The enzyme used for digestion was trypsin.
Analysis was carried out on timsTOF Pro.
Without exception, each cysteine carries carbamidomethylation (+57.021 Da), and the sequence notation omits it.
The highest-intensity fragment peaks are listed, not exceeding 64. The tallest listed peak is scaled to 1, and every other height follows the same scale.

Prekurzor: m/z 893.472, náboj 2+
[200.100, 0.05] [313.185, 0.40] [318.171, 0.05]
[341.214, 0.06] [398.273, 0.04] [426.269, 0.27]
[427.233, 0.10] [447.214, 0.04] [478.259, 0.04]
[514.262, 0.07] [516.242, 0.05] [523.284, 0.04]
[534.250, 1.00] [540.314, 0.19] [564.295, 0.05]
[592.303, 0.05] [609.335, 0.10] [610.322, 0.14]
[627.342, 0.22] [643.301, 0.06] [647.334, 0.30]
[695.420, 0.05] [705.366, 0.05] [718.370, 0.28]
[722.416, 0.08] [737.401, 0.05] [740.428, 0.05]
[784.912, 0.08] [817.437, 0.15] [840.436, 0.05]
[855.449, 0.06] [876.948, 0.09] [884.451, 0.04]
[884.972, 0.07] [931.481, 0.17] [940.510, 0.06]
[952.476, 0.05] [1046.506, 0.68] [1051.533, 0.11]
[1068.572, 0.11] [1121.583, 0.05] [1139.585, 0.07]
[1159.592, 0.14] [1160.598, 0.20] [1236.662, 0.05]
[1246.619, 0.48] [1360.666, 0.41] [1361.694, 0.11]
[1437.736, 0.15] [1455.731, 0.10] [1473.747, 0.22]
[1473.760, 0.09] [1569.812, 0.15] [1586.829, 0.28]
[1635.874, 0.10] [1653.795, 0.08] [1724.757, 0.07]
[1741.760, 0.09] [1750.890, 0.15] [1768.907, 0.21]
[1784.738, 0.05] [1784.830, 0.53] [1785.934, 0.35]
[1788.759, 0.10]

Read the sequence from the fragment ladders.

The precursor, m/z 893.472 with charge state 2+, has neutral mass 1784.929 Da.

y ladder (C-terminus first), start = water + proton (19.018):
y(n) 318.171: +299.153 = a gap, perhaps L/I + W
y(n) 447.214: +129.043 = E
y(n) 534.250: +87.036 = S
y(n) 647.334: +113.084 = L/I
y(n) 718.370: +71.036 = A
y(n) 817.437: +99.067 = V
y(n) 931.481: +114.044 = N
y(n) 1046.506: +115.025 = D
y(n) 1159.592: +113.086 = L/I
y(n) 1246.619: +87.027 = S
y(n) 1360.666: +114.047 = N
y(n) 1473.760: +113.094 = L/I
y(n) 1586.829: +113.069 = L/I
From: last y ion; to: whole peptide (MH+); difference: 199.11 = a gap, perhaps A + Q

We read the b series from the N-terminus, starting from a proton (1.007):
b2 200.100: +199.093 = a gap, perhaps A + Q
b3 313.185: +113.085 = L/I
b4 426.269: +113.084 = L/I
b5 540.314: +114.045 = N
b6 627.342: +87.028 = S
b7 740.428: +113.086 = L/I
b8 855.449: +115.021 = D
b10 1068.572: +213.123 = a gap, perhaps G + R, or N + V

Together the steps give [gap 199.093]LLNSLDNVALSE[gap 299.153], with each open stretch written as its mass. Leu and Ile weigh the same, so both are written L.

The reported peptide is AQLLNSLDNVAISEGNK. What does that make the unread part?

The gap of 199.093 is AQ, calculated 199.096.
The gap of 299.153 is GNK, calculated 299.159.
Calculated mass 1784.927 Da; observed 1784.929 Da.

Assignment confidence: 0.99
Annotation:
y3 318.171
y4 447.214
y5 534.250
y6 647.334
y7 718.370
y8 817.437
y9 931.481
y10 1046.506
y11 1159.592
y12 1246.619
y13 1360.666
y14 1473.760
y15 1586.829
b2 200.100
b3 313.185
b4 426.269
b5 540.314
b6 627.342
b7 740.428
b8 855.449
b10 1068.572
y5-18 516.242
y14-18 1455.731
y15-17 1569.812
y15-18^2 784.912
b5-17 523.284
b6-18 609.335
b6-17 610.322
b7-18 722.416
b9-17 952.476
b10-17 1051.533
b11-18 1121.583
a4 398.273
parent-18^2 884.451
parent 1785.934
int(LLN) 341.214